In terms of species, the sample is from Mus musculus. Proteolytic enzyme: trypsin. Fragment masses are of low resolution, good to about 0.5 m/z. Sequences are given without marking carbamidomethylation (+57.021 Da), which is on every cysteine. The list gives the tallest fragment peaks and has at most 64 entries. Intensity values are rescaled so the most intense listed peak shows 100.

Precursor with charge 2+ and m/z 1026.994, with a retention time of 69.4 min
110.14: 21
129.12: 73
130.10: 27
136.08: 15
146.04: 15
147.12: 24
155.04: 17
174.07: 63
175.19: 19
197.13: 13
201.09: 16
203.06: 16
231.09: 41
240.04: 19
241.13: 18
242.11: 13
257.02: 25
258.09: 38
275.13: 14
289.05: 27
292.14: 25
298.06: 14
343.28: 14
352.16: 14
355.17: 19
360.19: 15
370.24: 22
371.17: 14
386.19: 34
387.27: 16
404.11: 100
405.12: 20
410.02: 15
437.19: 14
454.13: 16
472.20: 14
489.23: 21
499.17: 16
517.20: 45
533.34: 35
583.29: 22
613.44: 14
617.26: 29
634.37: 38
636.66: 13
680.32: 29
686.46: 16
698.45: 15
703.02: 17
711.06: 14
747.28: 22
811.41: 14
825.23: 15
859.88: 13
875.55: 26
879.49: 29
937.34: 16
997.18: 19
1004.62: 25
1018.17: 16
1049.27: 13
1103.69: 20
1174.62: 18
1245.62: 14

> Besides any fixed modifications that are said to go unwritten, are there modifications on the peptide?
Yep: acetylation on the N-terminus.

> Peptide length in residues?
17 amino acid residues.

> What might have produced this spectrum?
{"(ac)-MDDIYKAAVEQLTEEQK": "99%"}

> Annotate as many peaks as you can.
- 404.11: b3 or y3
- 129.12: y1-H2O
- 174.07: b1
- 517.20: b4
- 634.37: y5
- 258.09: y2-NH3
- 533.34: y4
- 386.19: b3-H2O or y3-H2O
- 680.32: b5
- 617.26: y5-NH3
- 879.49: b7
- 289.05: b2
- 875.55: y7
- 1004.62: y8
- 147.12: y1
- 747.28: y6
- 489.23: a4
- 1103.69: y9
- 1174.62: y10
- 1018.17: precursor-H2O^2
- 499.17: b4-H2O
- 146.04: a1
- 136.08: imm Y
- 275.13: y2
- 1245.62: y11